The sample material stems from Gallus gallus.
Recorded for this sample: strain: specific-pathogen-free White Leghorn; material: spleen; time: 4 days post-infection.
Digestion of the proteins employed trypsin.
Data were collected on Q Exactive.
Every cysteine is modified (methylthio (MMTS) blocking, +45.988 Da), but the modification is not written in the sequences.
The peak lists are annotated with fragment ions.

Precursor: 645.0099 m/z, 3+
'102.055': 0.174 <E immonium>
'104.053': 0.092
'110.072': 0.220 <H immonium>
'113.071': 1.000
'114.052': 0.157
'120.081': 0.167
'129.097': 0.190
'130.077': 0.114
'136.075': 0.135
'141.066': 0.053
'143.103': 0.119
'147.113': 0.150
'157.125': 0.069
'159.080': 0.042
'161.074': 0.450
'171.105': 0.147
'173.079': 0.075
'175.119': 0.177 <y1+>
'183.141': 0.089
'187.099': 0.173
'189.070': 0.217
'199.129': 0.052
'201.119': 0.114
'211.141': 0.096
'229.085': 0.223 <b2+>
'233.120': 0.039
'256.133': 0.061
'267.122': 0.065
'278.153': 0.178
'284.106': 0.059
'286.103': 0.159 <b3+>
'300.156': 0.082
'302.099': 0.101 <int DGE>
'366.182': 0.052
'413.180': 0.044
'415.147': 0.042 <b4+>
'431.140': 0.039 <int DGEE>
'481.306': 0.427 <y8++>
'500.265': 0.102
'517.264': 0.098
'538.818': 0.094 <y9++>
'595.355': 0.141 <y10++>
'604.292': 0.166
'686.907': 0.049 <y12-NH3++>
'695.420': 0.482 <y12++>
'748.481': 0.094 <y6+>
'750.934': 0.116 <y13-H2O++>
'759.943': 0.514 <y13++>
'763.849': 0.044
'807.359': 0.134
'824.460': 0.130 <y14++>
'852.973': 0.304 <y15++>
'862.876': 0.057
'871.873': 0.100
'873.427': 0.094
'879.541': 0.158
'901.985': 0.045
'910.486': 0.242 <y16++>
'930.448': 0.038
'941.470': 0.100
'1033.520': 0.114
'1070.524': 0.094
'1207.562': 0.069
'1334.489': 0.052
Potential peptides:
1. (+42.01)-ADGEEVTLDGRPLHLLR	0.99
Modifications: acetylation on the N-terminus
Formula: C83H137N25O28
Theoretical neutral mass: 1932.0065 Da
Matched intensity: 39%
Bonds covered: 10 of 16
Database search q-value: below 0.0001
Species: Gallus gallus
Precursor neutral mass: 1932.008 Da
Residues the ladder does not order: V6-T7, G10-R11, P12-L16